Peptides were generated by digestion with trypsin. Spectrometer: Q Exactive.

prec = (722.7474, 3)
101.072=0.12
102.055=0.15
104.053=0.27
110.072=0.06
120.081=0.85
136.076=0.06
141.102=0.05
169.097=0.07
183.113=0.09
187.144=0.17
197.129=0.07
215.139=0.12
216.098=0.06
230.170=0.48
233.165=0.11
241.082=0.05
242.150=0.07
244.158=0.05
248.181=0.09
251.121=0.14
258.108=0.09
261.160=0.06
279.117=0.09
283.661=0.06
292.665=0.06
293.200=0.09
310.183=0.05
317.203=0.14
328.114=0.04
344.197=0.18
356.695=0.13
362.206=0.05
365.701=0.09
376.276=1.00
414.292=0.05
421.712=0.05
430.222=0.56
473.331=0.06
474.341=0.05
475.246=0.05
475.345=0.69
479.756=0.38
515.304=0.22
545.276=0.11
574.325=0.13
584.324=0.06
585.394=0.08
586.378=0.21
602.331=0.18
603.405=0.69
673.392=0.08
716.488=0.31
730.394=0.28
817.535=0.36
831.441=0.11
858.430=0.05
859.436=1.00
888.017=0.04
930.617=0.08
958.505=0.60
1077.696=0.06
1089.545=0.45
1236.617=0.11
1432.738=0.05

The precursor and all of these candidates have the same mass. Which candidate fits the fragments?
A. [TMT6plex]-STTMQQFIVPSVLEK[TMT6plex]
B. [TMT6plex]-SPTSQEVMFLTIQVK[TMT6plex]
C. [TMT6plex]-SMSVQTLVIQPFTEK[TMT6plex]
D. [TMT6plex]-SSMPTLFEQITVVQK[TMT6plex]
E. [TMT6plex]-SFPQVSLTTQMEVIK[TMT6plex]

B, i.e. [TMT6plex]-SPTSQEVMFLTIQVK[TMT6plex]. Match counts for b and y ions: 2 for A, 15 for B, 2 for C, 3 for D and 2 for E.

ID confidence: 0.99
Fragment assignments:
Q immonium	101.072
E immonium	102.055
M immonium	104.053
F immonium	120.081
internal LT-CO	187.144
internal LT-H2O	197.129
internal LT	215.139
internal SQ	216.098
whole tag	230.170
internal FL-CO	233.165
internal IQ	242.150
internal MF-CO	251.121
internal QE	258.108
internal FL	261.160
internal MF	279.117
b1	317.203
internal FLT-H2O	344.197
internal FLT	362.206
y1	376.276
y2	475.345
b3	515.304
b4-H2O	584.324
y3-H2O	585.394
y3-NH3	586.378
b4	602.331
y3	603.405
y4	716.488
b5	730.394
y5	817.535
a6	831.441
b6	859.436
y6	930.617
b7	958.505
y7	1077.696
b8	1089.545
b9	1236.617
b11-H2O	1432.738